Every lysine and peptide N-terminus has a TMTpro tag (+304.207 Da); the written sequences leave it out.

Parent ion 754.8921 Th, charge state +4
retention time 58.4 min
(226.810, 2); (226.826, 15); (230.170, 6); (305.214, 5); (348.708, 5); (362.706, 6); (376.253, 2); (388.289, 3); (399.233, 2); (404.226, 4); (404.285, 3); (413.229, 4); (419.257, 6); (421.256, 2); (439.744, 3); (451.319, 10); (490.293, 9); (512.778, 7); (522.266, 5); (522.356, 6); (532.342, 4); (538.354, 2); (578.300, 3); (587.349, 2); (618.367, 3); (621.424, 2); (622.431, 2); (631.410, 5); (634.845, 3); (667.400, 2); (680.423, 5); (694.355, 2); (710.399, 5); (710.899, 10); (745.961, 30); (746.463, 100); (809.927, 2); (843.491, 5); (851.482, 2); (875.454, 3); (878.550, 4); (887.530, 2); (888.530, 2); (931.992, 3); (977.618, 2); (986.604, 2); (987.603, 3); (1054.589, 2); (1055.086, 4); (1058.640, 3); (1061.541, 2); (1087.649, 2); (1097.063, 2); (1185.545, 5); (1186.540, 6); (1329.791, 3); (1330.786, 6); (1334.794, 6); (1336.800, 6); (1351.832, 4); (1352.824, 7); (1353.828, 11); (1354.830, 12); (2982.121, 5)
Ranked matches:
* NAPHTAQMLMKPEWNHPYSR - 0.90
Molecular formula: C122[13C]14H208N34[15N]4O35S2
Theoretical neutral mass: 3015.5457 Da
Precursor error: -2.1 ppm
Share of listed intensity explained: 17%
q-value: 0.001
Species: Bdellovibrio bacteriovorus
Order not fixed by the main ion series: A6-Q7, M10-K11, P12-H16, P17-R20
Fragment annotation:
ion	m/z
y4	522.27
y9	1185.55
b1	419.26
b2	490.29
b3	587.35
b4++	362.71
b5++	413.23
b7++	512.78
b8++	578.30
b9++	634.85
b5-H2O++	404.23
b6-H2O++	439.74
cleaved tag	305.21
y9 isotope	1186.54

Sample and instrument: In terms of species, the sample is from Bdellovibrio bacteriovorus HD100. Enzymatic digestion was performed using trypsin. Instrument of acquisition: Orbitrap Fusion Lumos.